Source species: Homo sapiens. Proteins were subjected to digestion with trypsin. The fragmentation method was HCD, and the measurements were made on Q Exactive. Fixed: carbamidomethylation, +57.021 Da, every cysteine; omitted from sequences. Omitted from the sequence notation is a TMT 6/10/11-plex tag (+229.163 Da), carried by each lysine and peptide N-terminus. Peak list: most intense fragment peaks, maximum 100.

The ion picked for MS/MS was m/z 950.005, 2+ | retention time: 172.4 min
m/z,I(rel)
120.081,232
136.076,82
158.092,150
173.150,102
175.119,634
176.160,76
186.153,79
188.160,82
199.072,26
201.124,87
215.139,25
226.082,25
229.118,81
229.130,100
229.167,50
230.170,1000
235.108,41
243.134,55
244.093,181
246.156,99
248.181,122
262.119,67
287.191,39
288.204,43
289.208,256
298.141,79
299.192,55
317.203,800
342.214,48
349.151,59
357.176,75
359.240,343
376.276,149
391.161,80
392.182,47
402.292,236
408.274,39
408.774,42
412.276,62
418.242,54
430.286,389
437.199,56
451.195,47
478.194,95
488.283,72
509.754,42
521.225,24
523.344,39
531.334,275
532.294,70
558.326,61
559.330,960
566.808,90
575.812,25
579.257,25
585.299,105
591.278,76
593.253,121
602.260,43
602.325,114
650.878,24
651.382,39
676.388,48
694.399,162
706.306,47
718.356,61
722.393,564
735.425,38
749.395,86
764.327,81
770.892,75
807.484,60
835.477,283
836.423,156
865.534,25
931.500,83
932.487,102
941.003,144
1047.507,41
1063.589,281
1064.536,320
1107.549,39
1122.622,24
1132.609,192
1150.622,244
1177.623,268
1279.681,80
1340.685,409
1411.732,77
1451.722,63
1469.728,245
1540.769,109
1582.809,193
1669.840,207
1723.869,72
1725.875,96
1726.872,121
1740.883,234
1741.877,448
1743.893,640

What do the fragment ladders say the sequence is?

Precursor m/z = 950.005, charge = 2+, neutral mass = 1897.995 Da.

y ladder as read from the C-terminus, with water plus a proton (19.018) as the base:
y1 175.119: +156.101 = R
y2 246.156: +71.037 = A
y3 359.240: +113.084 = L/I
y4 488.283: +129.043 = possibly E
y5 602.325: +114.042 = N
y6 749.395: +147.070 = F
y7 836.423: +87.028 = S
y9 1064.536: +228.113 = a gap that could be D + L/I, or E + V, or M + P
y10 1177.623: +113.087 = L/I
y11 1340.685: +163.062 = Y
y12 1469.728: +129.043 = E
y13 1582.809: +113.081 = L/I
Delta mass, final y ion to intact peptide (MH+): 316.19 = S with the terminal +229.16

b-ion series, N-terminus onward, starting at 1.007 (a proton):
b1 317.203: +316.196 = S with the terminal +229.16
b2 430.286: +113.083 = L/I
b3 559.330: +129.044 = E
b4 722.393: +163.063 = Y
b5 835.477: +113.084 = L/I
b7 1063.589: +228.112 = a gap that could be D + L/I, or E + V, or M + P
b8 1150.622: +87.033 = S
b10 1411.732: +261.110 = a gap that could be F + N
b11 1540.769: +129.037 = possibly E
MH+ less water exceeds the last b ion by 340.22, corresponding to a stretch of undetermined residues

That gives SLEYL{228.112}SFN{129.037}LAR; these steps do not settle the rest. Each L may be isoleucine.

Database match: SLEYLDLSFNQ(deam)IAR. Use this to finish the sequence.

228.112: DL, 228.111 by calculation
129.037: Q(deam), 129.043 by calculation
The whole peptide comes to 1897.999 Da, against 1897.995 measured.

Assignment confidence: 99%
Matched peaks: cleaved tag (230.170), b3 (559.330), b1 (317.203), y1 (175.119), b4 (722.393), y11 (1340.685), b2 (430.286), y3 (359.240), y9 (1064.536), b5 (835.477), b7 (1063.589), a3 (531.334), y10 (1177.623), a1 (289.208), y12 (1469.728), b8 (1150.622), a2 (402.292), F immonium (120.081), y13 (1582.809), b8-H2O (1132.609), int. NQ(deam) (244.093), a4 (694.399), y7 (836.423), y1-NH3 (158.092), p-H2O^2+ (941.003), y5 (602.325), b11 (1540.769), y5-NH3 (585.299), b6-H2O (932.487), y2-NH3 (229.130), y2 (246.156), int. SFNQ(deam) (478.194), int. LS (201.124), y6 (749.395), y8-H2O (931.500), Y immonium (136.076), int. LD (229.118), b9-H2O (1279.681), int. FNQ(deam) (391.161), b10 (1411.732), int. NQ(deam)I (357.176), y4 (488.283), int. FN (262.119), y12-H2O (1451.722), b2-H2O (412.276), a5 (807.484), int. SFN (349.151), int. LE (243.134), y3-NH3 (342.214), int. YLD (392.182), y9-NH3 (1047.507), int. SF (235.108), int. LE-CO (215.139), a8 (1122.622), int. EYLD (521.225)